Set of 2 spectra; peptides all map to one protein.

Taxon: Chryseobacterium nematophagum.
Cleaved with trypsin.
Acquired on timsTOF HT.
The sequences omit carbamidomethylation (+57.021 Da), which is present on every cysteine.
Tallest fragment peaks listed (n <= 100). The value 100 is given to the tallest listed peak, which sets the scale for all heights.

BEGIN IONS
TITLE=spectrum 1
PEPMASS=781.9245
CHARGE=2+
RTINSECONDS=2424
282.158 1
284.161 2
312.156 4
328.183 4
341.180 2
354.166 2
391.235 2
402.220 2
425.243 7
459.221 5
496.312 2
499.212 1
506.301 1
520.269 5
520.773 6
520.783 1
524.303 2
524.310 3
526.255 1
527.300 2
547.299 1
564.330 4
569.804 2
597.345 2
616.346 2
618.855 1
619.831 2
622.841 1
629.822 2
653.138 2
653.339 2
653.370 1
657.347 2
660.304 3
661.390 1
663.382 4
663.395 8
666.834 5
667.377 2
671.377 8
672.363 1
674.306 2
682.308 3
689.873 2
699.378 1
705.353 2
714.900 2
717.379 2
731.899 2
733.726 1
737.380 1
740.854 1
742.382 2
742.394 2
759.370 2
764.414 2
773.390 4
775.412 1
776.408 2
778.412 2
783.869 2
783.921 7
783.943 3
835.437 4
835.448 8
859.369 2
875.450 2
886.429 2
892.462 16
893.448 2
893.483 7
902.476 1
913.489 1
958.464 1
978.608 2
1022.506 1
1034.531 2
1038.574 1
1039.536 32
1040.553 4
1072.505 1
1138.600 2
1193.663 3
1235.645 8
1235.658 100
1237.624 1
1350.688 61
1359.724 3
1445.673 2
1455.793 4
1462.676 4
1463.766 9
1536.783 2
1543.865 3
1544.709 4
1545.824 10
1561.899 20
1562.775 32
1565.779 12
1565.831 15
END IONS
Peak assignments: [(564.330, "y4"), (663.395, "y5"), (778.412, "y6"), (835.437, "y7"), (892.462, "y8"), (1039.536, "y9"), (520.269, "y9++"), (1138.600, "y10"), (569.804, "y10++"), (1235.658, "y11"), (1350.688, "y12"), (1463.766, "y13"), (328.183, "b3"), (425.243, "b4"), (524.310, "b5"), (671.377, "b6"), (547.299, "y4-NH3"), (875.450, "y8-NH3"), (1022.506, "y9-NH3"), (666.834, "y12-H2O++"), (506.301, "b5-H2O"), (653.370, "b6-H2O"), (496.312, "a5"), (312.156, "DPV internal"), (520.773, "y9++ M+1")]
Shortlist:
1) VLDPVFGGDVNFKR (prob. 0.99)

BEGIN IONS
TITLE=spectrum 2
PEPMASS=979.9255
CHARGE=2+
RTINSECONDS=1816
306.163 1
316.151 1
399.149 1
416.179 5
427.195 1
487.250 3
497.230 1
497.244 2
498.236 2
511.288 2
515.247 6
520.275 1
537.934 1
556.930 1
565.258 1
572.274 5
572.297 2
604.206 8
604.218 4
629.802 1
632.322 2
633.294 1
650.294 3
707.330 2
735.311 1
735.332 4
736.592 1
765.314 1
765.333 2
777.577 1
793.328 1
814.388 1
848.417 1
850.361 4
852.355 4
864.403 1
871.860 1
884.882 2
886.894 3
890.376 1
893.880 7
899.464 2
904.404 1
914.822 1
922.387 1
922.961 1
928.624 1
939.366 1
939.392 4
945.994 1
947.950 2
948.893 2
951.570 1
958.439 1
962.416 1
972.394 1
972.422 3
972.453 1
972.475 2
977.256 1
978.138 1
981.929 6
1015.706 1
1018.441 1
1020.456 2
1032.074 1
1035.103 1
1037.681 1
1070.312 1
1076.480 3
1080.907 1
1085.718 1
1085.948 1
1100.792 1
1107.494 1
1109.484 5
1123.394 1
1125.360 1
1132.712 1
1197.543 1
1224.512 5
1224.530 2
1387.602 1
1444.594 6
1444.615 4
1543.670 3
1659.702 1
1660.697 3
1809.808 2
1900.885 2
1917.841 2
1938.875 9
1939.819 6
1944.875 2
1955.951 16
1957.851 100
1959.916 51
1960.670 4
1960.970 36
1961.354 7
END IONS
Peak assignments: [(306.163, "y2"), (650.294, "y5"), (765.314, "y6"), (852.355, "y7"), (939.392, "y8"), (1109.484, "y10"), (1224.512, "y11"), (1387.602, "y12"), (1444.594, "y13"), (1543.670, "y14"), (893.880, "y16++"), (416.179, "b4"), (515.247, "b5"), (572.274, "b6"), (735.332, "b7"), (850.361, "b8"), (1020.456, "b10"), (1107.494, "b11"), (884.882, "y16-H2O++"), (399.149, "b4-NH3"), (497.230, "b5-H2O"), (487.250, "a5")]
Shortlist:
1) TAQDVGYDGLSSDQESMR (prob. 0.99)

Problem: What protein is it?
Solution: Cell surface protein SprA (sprA, A0A3M7TB84).